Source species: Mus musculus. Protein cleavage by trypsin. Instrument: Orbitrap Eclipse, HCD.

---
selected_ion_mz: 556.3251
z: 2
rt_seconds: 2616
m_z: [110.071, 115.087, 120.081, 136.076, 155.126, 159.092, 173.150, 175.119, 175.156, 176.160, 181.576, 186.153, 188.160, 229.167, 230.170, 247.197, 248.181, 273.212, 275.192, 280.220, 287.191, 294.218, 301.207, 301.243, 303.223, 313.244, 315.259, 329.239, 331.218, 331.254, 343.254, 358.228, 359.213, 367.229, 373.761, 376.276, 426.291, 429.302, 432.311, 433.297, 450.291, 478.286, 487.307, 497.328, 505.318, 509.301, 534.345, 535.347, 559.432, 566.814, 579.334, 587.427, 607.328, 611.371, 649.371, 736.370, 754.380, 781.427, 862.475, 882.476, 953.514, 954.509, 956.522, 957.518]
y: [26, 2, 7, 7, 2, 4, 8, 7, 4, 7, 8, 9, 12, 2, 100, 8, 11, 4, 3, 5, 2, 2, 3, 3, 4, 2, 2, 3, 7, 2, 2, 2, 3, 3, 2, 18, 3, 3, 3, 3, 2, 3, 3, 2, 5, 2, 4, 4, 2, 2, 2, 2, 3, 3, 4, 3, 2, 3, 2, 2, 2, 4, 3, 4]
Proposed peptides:
  (tmt)-TTTTFRR: 90%
Modified residues: a TMT 6/10/11-plex tag on the N-terminus; Calculated mass: 1110.6348 Da; Precursor mass error: +0.7 ppm; Intensity explained: 37%; Bond coverage: 5 of 6; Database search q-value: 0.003; Species: Mus musculus; Measured neutral mass: 1110.636 Da; Residues whose order the peaks leave open: none
Explained peaks:
y1 175.119
y3 478.286
y4 579.334
b1 331.218
b5 781.427
a1 303.223
a3 505.318
immonium F 120.081
cleaved tag 230.170